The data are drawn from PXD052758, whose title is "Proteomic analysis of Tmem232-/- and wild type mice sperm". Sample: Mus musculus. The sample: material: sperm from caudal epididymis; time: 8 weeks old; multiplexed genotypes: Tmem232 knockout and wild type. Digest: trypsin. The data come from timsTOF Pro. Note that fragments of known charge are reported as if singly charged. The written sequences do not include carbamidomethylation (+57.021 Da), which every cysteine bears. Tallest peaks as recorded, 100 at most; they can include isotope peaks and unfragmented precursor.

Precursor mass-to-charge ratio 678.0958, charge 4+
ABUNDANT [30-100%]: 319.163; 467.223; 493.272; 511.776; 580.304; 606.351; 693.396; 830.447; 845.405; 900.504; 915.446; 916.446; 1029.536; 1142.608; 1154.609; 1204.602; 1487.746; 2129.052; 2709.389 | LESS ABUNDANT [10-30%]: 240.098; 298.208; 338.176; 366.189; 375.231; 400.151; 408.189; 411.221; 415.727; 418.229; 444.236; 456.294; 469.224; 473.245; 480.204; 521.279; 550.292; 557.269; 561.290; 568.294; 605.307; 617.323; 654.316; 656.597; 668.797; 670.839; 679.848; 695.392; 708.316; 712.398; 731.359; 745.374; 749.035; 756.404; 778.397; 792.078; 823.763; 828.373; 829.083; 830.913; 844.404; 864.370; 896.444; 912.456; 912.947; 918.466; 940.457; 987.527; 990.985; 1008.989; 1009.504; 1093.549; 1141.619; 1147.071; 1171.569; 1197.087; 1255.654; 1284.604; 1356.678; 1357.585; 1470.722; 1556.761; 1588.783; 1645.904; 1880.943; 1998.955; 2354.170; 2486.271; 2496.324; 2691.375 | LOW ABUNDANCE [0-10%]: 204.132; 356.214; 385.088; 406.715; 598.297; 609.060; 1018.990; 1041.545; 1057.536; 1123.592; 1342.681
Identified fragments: y2 (204.132), y3 (319.163), y4 (418.229), y11 (1154.609), y13++ (670.839), y14 (1487.746), y15 (1588.783), y18++ (940.457), y19++ (1008.989), y23+++ (829.083), b3 (338.176), b4 (467.223), b5 (580.304), b6 (693.396), b7 (830.447), b7++ (415.727), b8++ (444.236), b10++ (561.290), y14-NH3 (1470.722), y19-H2O (1998.955), y22-H2O (2354.170), b7-H2O++ (406.715), b11-H2O (1204.602), IEI internal (356.214), HIEI internal (493.272)
Top candidate: SHIEIIHGYATFADGPRPTVEVN[+0.9840]GK
Match probability: 98%
PTMs: deamidation on N23 | Molecular formula: C121H185N33O38 | Theoretical neutral mass: 2708.3558 Da | Precursor error: -0.6 ppm | Explained intensity: 37% | Protein match: Glutathione reductase, mitochondrial (Gsr, P47791) | Position in protein: 143-167 | Taxon: Mus musculus